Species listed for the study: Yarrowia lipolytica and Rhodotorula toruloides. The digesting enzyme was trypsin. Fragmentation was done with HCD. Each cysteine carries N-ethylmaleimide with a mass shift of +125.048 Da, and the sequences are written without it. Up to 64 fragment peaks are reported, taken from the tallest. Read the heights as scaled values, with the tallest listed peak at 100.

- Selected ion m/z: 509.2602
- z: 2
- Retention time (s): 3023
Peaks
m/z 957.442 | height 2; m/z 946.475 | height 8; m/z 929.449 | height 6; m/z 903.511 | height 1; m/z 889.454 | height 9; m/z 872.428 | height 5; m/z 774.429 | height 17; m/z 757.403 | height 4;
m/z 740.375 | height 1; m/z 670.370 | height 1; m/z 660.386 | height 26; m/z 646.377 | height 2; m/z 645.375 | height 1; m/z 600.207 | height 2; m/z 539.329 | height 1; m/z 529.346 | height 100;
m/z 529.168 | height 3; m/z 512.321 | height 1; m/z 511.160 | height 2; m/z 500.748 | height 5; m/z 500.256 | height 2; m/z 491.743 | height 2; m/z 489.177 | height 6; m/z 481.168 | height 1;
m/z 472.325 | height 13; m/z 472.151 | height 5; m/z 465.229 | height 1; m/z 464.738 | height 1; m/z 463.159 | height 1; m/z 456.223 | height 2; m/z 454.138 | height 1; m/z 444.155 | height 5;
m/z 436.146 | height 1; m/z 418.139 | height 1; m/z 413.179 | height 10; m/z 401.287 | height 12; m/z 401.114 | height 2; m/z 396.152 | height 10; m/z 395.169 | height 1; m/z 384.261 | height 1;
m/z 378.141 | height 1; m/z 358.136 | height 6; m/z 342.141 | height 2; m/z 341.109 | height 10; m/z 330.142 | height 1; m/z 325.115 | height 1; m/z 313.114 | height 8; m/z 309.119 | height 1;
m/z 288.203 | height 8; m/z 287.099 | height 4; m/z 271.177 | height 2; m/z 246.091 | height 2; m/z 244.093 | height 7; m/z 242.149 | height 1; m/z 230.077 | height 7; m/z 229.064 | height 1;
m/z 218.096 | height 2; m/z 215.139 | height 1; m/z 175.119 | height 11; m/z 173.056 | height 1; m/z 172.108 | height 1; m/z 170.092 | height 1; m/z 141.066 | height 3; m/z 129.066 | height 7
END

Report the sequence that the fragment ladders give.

The precursor appears at m/z 509.2602 with charge 2+; its neutral mass is 1016.506 Da.

The y-ion series, read from the C-terminus, with a start of 19.018 (water plus a proton):
y1 175.119: +156.101 = R
y2 288.203: +113.084 = L/I
y3 401.287: +113.084 = L/I
y4 472.325: +71.038 = A
y5 529.346: +57.021 = G
y6 660.386: +131.040 = M
y7 774.429: +114.043 = N
y8 889.454: +115.025 = D
y9 946.475: +57.021 = G
What remains between the final y ion and the whole peptide (MH+)? 71.04 = A

b series, read from the N-terminus, beginning at a proton (1.007):
b? 129.066: +128.059 = possibly Q, or A + G (order not shown)
b? 244.093: +115.027 = D
b? 358.136: +114.043 = N
b? 489.177: +131.041 = M

Assigned peptide AGDNMGALLR, theoretical mass 1016.507 Da. The mass differences alone cannot distinguish L from I.

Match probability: 99%
Annotated peaks:
129.07	b2
173.06	int(GD)
175.12	y1
218.10	int(NM-CO)
230.08	int(DN)
242.15	int(GAL)
244.09	b3
246.09	int(NM)
271.18	y2-NH3
287.10	int(GDN)
288.20	y2
330.14	a4
341.11	b4-NH3
358.14	b4
384.26	y3-NH3
401.29	y3
418.14	int(GDNM)
464.74	y9-H2O²⁺
465.23	y9-NH3²⁺
472.15	b5-NH3
472.33	y4
489.18	b5
500.26	precursor-H2O²⁺
500.75	precursor-NH3²⁺
512.32	y5-NH3
529.17	b6-NH3
529.35	y5
600.21	b7-NH3
660.39	y6
757.40	y7-NH3
774.43	y7
872.43	y8-NH3
889.45	y8
929.45	y9-NH3
946.48	y9